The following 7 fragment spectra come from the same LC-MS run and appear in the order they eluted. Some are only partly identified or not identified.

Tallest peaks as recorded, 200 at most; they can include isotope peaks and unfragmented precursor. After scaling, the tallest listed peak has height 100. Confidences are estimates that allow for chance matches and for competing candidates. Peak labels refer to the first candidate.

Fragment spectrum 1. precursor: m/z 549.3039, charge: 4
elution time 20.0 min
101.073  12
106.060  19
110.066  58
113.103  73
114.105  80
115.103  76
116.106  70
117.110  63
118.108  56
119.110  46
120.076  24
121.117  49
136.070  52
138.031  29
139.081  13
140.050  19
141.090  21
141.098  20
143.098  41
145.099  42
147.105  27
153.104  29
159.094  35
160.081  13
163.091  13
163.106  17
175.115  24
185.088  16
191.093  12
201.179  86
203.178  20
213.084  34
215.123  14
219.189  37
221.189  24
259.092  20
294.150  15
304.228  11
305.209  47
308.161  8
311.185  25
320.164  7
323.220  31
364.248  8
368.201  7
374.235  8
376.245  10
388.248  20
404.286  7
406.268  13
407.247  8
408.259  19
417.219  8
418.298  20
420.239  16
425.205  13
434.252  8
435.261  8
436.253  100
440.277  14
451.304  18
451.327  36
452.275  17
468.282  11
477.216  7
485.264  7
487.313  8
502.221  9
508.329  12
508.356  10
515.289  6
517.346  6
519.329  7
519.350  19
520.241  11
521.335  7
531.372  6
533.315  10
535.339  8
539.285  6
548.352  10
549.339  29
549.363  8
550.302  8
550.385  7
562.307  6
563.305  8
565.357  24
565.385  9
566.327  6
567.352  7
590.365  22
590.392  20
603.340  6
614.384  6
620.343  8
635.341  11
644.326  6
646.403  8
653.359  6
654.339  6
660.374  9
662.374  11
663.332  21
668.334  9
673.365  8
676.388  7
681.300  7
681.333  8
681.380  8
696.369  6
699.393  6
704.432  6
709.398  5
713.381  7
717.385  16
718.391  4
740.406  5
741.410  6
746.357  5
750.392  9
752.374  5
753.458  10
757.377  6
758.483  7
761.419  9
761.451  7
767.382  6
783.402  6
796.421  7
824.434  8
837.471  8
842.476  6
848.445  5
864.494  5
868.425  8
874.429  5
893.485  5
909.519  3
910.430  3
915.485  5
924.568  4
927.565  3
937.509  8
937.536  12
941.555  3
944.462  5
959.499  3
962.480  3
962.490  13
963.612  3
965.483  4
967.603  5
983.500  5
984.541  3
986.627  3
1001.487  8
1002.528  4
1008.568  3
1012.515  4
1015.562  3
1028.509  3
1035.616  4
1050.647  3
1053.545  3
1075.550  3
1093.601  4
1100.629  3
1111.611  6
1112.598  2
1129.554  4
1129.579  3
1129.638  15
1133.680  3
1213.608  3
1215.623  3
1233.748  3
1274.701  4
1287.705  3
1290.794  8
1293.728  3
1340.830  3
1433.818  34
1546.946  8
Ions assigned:
* 451.33 = y1
* 565.36 = y3
* 753.46 = y5
* 937.54 = y7
* 562.31 = y8(2+)
* 717.39 = y11(2+)
* 436.25 = b1
* 646.40 = b3
* 761.42 = b4
* 915.49 = b6
* 620.34 = b8-18(2+)
* 408.26 = a1
* 521.34 = a2
* 159.09 = imm(W)
* 113.10 = tag reporter
* 114.11 = tag reporter
* 115.10 = tag reporter
* 116.11 = tag reporter
* 117.11 = tag reporter
* 118.11 = tag reporter
* 119.11 = tag reporter
* 121.12 = tag reporter
Leading candidate: (itraq8)-MIPDPGRWPSSTGGK(itraq8)
Confidence: 0.90

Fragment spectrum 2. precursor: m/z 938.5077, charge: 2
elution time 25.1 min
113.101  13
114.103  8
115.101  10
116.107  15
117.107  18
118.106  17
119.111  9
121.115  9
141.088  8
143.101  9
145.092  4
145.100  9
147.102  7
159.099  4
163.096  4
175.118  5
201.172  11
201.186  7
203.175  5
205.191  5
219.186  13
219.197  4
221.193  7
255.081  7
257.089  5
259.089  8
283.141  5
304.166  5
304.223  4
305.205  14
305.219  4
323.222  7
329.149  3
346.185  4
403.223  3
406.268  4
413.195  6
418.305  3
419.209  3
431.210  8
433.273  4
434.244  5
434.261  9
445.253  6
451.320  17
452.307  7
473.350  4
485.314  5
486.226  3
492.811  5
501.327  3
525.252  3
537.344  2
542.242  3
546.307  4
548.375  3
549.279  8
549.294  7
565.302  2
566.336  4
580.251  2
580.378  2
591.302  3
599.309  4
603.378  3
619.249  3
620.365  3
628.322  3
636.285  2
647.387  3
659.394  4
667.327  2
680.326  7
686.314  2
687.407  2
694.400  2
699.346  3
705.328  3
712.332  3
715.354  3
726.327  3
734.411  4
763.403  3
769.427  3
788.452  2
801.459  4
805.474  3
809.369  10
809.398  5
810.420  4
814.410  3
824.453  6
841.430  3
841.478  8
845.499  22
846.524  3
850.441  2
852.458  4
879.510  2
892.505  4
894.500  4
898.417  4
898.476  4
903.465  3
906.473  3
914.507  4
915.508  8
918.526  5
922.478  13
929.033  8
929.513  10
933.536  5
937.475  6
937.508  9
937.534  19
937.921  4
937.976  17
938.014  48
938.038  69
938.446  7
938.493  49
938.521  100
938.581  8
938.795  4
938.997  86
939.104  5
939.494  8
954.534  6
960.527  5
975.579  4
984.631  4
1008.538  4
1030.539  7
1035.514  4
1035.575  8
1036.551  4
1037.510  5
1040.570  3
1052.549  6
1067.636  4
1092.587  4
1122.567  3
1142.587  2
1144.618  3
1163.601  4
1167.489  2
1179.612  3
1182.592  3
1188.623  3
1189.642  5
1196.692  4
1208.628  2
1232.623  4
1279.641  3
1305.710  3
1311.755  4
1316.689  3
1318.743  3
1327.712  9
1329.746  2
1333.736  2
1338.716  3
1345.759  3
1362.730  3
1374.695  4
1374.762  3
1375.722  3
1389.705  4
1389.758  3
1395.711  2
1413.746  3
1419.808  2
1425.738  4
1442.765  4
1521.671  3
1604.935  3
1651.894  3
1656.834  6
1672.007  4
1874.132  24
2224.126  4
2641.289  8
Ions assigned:
* 451.32 = y1
* 566.34 = y2
* 841.43 = y5
* 954.53 = y6
* 1327.71 = y9
* 434.26 = b1
* 549.28 = b2
* 680.33 = b3
* 809.37 = b4
* 1035.51 = b6
* 1179.61 = b8
* 406.27 = a1
* 938.49 = p(2+)
* 114.10 = tag reporter
* 115.10 = tag reporter
* 116.11 = tag reporter
* 117.11 = tag reporter
* 118.11 = tag reporter
* 119.11 = tag reporter
* 121.12 = tag reporter
Leading candidate: (itraq8)-EDMELIGSMDK(itraq8)
Confidence: 0.90

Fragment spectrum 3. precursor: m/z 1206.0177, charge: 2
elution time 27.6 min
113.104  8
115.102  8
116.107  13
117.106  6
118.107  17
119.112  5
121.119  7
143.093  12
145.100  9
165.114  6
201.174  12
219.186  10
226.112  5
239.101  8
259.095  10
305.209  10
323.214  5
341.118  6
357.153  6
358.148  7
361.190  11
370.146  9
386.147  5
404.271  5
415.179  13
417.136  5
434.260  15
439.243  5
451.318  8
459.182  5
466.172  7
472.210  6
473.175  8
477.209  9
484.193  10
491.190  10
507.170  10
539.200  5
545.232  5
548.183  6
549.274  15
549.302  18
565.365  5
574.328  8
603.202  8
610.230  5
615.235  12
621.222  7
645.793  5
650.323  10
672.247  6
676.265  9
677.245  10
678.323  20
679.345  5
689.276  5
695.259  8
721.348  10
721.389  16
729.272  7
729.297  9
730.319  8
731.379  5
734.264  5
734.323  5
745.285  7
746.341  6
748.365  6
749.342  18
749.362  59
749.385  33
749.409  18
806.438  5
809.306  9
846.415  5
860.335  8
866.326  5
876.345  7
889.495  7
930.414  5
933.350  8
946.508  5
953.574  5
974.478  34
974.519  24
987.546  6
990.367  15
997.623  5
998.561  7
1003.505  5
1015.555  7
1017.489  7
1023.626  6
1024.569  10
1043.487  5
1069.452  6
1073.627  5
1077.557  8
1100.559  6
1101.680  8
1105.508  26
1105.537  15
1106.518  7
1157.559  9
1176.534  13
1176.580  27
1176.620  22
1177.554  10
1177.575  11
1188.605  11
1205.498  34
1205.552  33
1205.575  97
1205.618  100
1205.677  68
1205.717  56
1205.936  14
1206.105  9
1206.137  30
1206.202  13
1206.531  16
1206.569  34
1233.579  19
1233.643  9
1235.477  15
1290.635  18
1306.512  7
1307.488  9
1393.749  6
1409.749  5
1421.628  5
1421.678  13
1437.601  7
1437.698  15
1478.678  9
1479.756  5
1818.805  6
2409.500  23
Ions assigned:
* 239.10 = y2
* 370.15 = y3
* 484.19 = y5
* 615.24 = y6
* 672.25 = y7
* 729.27 = y8
* 990.37 = y11
* 434.26 = b1
* 549.27 = b2
* 678.32 = b3
* 749.36 = b4
* 846.42 = b5
* 974.48 = b6
* 1105.51 = b7
* 1176.53 = b8
* 1233.58 = b9
* 1421.63 = b11
* 1478.68 = b12
* 650.32 = a3
* 1205.58 = a9
* 113.10 = tag reporter
* 115.10 = tag reporter
* 116.11 = tag reporter
* 117.11 = tag reporter
* 118.11 = tag reporter
* 119.11 = tag reporter
* 121.12 = tag reporter
* 1106.52 = b7+i
Leading candidate: (itraq8)-EDEAPQMAGGMGGM(ox)GGMGGMGY
Confidence: 0.85
Could also be: (itraq8)-EDEAPQMAGGM(ox)GGMGGMGGMGY (prob. 0.15)

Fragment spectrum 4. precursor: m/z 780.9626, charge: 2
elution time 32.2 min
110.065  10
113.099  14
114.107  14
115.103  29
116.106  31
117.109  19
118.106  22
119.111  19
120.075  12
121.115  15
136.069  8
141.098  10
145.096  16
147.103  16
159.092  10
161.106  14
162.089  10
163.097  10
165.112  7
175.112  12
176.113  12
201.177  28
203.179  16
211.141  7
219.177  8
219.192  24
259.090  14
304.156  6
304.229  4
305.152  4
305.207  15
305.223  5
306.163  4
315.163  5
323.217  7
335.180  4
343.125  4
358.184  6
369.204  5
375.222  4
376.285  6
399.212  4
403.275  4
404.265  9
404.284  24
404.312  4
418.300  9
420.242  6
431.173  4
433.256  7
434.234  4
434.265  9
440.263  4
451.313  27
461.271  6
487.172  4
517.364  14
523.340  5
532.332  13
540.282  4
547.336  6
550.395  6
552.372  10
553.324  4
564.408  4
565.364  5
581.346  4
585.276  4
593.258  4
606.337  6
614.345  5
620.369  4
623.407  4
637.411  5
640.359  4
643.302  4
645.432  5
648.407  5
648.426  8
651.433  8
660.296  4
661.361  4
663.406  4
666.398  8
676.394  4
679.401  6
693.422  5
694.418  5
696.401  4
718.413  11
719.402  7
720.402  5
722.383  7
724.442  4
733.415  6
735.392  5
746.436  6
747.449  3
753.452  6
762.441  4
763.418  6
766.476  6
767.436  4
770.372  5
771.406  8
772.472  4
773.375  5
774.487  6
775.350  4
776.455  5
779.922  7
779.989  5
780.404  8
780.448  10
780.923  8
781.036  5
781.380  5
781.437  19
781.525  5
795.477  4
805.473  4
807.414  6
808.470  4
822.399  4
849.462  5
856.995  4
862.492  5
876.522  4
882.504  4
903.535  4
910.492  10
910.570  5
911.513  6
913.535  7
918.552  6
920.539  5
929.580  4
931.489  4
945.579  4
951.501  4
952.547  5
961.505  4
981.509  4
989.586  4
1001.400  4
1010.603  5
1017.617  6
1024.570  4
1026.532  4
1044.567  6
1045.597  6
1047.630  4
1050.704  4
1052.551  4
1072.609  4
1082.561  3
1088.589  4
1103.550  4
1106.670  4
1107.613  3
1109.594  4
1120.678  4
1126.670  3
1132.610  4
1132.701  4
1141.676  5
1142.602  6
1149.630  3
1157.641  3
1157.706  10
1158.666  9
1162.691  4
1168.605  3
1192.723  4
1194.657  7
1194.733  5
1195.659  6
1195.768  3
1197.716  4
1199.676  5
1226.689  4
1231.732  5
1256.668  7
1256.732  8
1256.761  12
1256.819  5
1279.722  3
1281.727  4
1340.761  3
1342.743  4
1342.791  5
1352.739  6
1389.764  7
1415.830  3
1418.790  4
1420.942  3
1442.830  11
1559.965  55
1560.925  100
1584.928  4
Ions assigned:
* 451.31 = y1
* 552.37 = y2
* 651.43 = y3
* 766.48 = y4
* 913.54 = y5
* 1044.57 = y6
* 1157.64 = y7
* 404.28 = b1
* 517.36 = b2
* 648.41 = b3
* 795.48 = b4
* 910.49 = b5
* 375.22 = y4-17(2+)
* 376.29 = a1
* 882.50 = a5
* 1560.93 = p
* 114.11 = tag reporter
* 115.10 = tag reporter
* 116.11 = tag reporter
* 117.11 = tag reporter
* 118.11 = tag reporter
* 119.11 = tag reporter
* 121.12 = tag reporter
Leading candidate: (itraq8)-VLMFDVTK(itraq8)
Confidence: 0.90

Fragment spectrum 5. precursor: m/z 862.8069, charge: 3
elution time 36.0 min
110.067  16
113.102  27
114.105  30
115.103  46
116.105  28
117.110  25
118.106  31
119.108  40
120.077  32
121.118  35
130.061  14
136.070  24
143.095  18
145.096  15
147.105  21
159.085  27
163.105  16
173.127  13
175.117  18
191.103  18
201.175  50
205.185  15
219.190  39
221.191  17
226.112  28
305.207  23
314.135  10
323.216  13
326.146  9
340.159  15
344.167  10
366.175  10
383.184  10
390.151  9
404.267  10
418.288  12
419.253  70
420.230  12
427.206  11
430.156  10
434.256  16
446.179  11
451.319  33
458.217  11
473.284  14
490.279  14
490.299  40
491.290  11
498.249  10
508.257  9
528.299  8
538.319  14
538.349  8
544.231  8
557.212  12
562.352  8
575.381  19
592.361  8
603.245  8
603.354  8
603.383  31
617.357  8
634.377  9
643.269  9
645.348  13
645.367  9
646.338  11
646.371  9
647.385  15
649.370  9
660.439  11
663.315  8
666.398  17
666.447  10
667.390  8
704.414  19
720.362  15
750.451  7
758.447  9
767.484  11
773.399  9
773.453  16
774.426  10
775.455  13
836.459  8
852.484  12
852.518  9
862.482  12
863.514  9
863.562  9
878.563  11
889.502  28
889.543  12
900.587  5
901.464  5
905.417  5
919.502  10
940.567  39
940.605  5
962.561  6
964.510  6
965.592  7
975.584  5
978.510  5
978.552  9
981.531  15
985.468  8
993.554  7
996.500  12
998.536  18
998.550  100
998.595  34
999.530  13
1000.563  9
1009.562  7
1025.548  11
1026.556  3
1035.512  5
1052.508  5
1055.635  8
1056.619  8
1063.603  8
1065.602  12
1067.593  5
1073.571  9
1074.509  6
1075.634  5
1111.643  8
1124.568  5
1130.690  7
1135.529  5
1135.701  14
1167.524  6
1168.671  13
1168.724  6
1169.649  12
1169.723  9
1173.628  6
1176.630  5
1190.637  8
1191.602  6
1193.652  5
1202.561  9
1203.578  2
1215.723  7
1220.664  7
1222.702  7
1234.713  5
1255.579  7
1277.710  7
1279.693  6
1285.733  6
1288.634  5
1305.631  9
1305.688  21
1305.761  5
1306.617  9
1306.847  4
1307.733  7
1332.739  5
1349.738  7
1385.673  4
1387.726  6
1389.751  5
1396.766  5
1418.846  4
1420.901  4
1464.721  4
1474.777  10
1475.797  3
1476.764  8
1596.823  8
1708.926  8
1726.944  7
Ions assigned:
* 175.12 = y1
* 473.28 = y4
* 998.54 = y9
* 1111.64 = y10
* 1396.77 = y13
* 419.25 = b1
* 490.30 = b2
* 603.38 = b3
* 704.41 = b4
* 775.46 = b5
* 889.50 = b6
* 1305.63 = b9
* 758.45 = b5-17
* 575.38 = a3
* 113.10 = tag reporter
* 114.11 = tag reporter
* 115.10 = tag reporter
* 116.11 = tag reporter
* 117.11 = tag reporter
* 118.11 = tag reporter
* 119.11 = tag reporter
* 121.12 = tag reporter
* 999.53 = y9+i
Leading candidate: (itraq8)-NAITANWDDIGIPQNSVVQAR
Confidence: 0.99

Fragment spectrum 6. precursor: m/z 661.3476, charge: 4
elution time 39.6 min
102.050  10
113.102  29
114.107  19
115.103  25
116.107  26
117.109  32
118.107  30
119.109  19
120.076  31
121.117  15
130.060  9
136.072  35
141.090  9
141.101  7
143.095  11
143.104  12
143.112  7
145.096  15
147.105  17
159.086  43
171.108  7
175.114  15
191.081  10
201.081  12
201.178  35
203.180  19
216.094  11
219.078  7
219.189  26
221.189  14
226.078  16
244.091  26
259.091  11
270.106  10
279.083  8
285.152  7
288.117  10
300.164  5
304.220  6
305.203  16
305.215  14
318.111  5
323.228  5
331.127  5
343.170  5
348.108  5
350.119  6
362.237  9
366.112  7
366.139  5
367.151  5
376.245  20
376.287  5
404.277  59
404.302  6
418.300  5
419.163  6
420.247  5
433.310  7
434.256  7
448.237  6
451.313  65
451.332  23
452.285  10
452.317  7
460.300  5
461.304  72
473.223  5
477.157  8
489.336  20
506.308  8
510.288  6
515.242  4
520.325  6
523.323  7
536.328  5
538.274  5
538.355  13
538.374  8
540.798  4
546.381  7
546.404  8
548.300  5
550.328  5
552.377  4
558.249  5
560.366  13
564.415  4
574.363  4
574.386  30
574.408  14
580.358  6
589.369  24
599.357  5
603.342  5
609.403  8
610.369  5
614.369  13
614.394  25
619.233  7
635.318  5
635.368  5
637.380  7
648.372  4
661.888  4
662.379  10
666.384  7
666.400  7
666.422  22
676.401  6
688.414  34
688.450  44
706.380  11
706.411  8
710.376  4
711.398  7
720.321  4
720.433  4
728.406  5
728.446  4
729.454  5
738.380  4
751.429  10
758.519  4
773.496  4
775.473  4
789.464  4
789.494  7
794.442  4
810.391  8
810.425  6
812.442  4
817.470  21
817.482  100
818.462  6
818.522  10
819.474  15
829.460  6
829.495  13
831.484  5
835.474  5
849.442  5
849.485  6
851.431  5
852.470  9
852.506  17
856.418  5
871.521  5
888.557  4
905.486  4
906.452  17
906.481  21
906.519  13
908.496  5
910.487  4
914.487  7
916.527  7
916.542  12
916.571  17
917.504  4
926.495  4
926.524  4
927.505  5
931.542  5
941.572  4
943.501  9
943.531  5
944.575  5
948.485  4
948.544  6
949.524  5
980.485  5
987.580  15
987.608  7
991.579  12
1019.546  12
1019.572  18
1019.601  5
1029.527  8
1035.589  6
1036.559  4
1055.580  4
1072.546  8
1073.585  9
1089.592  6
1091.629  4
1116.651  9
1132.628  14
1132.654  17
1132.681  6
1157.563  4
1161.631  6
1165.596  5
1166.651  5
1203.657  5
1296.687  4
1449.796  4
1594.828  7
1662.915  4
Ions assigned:
* 451.31 = y1
* 614.37 = y2
* 829.46 = y4
* 943.50 = y5
* 1161.63 = y7
* 404.28 = b1
* 461.30 = b2
* 574.39 = b3
* 817.47 = b5
* 916.54 = b6
* 987.58 = b7
* 1203.66 = b9
* 711.40 = y3-17
* 812.44 = y4-17
* 926.50 = y5-17
* 376.29 = a1
* 433.31 = a2
* 546.38 = a3
* 113.10 = tag reporter
* 114.11 = tag reporter
* 115.10 = tag reporter
* 116.11 = tag reporter
* 117.11 = tag reporter
* 118.11 = tag reporter
* 119.11 = tag reporter
* 121.12 = tag reporter
* 452.32 = y1+i
* 927.51 = y5-17+i
Leading candidate: (itraq8)-VGINEVAESMM(ox)AFNTNYK(itraq8)
Confidence: 0.50
Could also be: (itraq8)-VGINEVAESM(ox)MAFNTNYK(itraq8) (prob. 0.45)

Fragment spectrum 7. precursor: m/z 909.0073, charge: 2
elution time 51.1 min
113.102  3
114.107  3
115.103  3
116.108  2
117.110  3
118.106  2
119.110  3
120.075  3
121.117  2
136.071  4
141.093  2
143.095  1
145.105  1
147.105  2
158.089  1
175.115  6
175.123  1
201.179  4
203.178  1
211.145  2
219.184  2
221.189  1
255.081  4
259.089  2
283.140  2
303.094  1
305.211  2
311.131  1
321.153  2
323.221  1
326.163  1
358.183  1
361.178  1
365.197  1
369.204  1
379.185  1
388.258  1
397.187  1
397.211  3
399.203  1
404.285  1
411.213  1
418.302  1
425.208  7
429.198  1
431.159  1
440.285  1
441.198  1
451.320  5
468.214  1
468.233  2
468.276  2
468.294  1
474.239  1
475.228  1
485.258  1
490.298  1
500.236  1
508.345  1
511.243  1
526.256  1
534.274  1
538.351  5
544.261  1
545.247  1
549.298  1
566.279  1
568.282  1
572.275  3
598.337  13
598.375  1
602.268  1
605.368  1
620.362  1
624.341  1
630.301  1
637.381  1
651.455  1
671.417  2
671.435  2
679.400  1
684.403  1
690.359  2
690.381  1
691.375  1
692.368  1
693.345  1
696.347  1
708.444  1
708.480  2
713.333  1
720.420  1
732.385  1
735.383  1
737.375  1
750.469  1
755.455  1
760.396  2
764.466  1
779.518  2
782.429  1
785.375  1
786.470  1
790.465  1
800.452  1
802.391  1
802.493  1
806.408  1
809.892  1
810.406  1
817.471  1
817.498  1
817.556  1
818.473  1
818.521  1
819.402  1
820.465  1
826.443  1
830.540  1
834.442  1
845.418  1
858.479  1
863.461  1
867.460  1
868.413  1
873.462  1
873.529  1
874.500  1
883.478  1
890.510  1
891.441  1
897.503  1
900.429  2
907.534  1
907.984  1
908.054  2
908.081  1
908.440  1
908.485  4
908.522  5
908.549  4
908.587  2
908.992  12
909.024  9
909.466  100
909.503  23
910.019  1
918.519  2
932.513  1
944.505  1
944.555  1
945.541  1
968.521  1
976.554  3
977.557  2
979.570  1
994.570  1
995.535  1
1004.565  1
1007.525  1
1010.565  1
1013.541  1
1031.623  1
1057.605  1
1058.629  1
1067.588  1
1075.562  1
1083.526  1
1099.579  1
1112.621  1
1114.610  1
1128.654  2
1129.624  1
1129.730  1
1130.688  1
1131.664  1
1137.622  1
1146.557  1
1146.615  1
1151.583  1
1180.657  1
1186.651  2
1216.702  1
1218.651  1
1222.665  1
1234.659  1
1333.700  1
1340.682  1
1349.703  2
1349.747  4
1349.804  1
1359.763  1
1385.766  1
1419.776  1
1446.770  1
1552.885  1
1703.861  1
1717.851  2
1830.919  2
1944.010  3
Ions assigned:
* 671.42 = y6
* 1057.61 = y10
* 1186.65 = y11
* 1349.70 = y12
* 468.28 = b1
* 760.40 = b3
* 873.46 = b4
* 944.51 = b5
* 1146.56 = b7
* 1013.54 = b6-18
* 1340.68 = b9-18
* 440.29 = a1
* 732.39 = a3
* 908.99 = p(2+)
* 305.21 = whole tag
* 113.10 = tag reporter
* 114.11 = tag reporter
* 115.10 = tag reporter
* 116.11 = tag reporter
* 117.11 = tag reporter
* 118.11 = tag reporter
* 119.11 = tag reporter
* 121.12 = tag reporter
Leading candidate: (itraq8)-YYELASDLVNVAR
Confidence: 0.90

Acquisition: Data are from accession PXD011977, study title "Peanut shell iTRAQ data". The sample under study is from Arachis hypogaea. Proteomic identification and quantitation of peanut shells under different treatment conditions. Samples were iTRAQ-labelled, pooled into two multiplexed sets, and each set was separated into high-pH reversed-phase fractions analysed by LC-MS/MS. Conditions of this sample: run type: fraction series; material: shell; extract: high-pH reversed-phase peptide fraction; itraq channels: mixed treatment conditions. Digestion was done with trypsin. MS used: TripleTOF 5600.